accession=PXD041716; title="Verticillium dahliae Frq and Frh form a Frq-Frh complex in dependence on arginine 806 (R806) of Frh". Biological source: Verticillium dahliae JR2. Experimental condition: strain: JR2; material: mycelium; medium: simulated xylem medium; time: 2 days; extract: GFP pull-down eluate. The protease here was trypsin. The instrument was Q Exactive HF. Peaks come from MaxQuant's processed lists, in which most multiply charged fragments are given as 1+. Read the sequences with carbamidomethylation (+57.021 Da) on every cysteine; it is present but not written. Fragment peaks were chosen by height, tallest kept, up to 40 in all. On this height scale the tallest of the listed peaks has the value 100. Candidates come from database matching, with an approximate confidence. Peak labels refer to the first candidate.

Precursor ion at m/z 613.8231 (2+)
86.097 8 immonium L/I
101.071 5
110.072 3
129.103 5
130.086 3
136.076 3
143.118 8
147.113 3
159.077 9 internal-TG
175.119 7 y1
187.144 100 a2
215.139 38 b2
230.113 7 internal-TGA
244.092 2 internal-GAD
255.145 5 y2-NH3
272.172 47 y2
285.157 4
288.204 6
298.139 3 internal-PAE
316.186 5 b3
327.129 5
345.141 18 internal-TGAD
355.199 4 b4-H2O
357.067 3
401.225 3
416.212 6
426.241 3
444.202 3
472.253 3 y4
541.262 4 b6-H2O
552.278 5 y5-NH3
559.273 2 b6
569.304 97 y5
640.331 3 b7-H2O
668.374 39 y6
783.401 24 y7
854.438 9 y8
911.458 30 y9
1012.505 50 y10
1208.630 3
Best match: TLTGADVPAEPR [0.99]
Formula: C52H87N15O19; Calculated monoisotopic mass: 1225.6303 Da; Precursor mass error: +1.1 ppm; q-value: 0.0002; Observed mass: 1225.632 Da